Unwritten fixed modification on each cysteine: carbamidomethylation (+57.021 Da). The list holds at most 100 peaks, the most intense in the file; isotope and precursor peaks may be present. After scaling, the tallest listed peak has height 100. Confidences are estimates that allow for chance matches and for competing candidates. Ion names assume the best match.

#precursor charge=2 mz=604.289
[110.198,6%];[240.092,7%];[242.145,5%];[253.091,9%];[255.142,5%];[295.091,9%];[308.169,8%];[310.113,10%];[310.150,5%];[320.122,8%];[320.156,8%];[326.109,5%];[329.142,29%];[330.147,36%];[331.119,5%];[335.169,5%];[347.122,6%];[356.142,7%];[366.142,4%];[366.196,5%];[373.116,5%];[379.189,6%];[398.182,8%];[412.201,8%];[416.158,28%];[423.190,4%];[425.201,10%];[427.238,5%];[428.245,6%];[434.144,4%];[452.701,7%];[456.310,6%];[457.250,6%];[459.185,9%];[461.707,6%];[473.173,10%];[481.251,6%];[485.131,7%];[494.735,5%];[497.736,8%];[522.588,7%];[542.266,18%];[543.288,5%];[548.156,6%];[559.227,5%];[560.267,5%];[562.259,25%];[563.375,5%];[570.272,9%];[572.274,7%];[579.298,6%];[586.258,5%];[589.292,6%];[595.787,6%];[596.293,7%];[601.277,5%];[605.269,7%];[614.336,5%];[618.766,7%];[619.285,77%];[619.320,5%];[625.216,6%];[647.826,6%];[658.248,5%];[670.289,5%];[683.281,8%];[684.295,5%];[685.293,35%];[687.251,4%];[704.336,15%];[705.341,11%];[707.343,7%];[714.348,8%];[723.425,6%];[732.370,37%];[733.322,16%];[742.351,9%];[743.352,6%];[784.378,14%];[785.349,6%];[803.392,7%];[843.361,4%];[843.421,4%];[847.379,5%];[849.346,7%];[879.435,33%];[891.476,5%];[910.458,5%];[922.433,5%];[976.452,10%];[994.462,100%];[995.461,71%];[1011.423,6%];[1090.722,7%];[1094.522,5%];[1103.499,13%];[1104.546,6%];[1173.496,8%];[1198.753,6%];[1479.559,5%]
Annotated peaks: 425.201 y3, 562.259 y4, 619.285 y5, 310.150 y5++, 732.370 y6, 879.435 y7, 994.462 y8, 497.736 y8++, 329.142 b3, 589.292 b5, 601.277 y5-H2O, 714.348 y6-H2O, 976.452 y8-H2O, 459.185 b4-NH3, 572.274 b5-NH3, 595.787 prec-NH3++, 308.169 int IGH, 310.113 int GHD, 416.158 int HDY, 596.293 prec-NH3++ isotope, 995.461 y8 isotope
Peptide: NVDFIGHDYK (very strong)
Mods: none; Calculated monoisotopic mass: 1206.5669 Da; Intensity explained: 46%; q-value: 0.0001; Protein match: Pentraxin family member (LOC116050255, A0A8C9ZBY7); Protein positions: 95-104; Residues the ladder does not order: N1-V2, D8-K10

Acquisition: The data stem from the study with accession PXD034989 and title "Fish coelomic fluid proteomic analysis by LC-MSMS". enzyme=trypsin. Instrument used: timsTOF Pro.